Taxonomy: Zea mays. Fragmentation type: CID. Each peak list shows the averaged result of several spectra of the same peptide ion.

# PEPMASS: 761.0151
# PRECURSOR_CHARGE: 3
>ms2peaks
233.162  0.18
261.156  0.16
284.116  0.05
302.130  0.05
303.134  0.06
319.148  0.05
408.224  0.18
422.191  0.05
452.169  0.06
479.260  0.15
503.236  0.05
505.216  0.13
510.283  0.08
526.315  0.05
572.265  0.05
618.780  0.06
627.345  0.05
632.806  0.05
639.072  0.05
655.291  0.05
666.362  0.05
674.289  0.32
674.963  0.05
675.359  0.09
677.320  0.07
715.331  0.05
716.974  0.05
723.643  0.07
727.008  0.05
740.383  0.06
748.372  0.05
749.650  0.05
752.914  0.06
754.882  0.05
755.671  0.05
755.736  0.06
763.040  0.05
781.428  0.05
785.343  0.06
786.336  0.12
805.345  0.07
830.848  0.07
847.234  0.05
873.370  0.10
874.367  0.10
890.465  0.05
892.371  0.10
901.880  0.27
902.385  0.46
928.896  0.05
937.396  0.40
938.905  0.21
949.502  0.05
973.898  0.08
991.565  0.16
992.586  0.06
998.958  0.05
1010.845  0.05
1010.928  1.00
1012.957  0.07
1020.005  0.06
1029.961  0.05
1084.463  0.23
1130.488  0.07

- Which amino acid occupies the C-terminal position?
  K (lysine).

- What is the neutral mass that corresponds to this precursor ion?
  Applying (m/z − 1.00728) × 3 yields 2280.023 Da.

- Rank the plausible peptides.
  IFFAGSSPTHSWASNWGGEDK
Match confidence: 0.99
Not ruled out: nothing close

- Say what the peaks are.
  505.216: y5, 805.345: y7, 892.371: y8, 786.336: y14^2+, 873.370: y16^2+, 901.880: y17^2+, 937.396: y18^2+, 1010.928: y19^2+, 674.289: y19^3+, 1084.463: y20^2+, 261.156: b2, 408.224: b3, 479.260: b4, 874.367: y8-H2O, 928.896: y18-NH3^2+, 233.162: a2, 902.385: y17^2+ M+1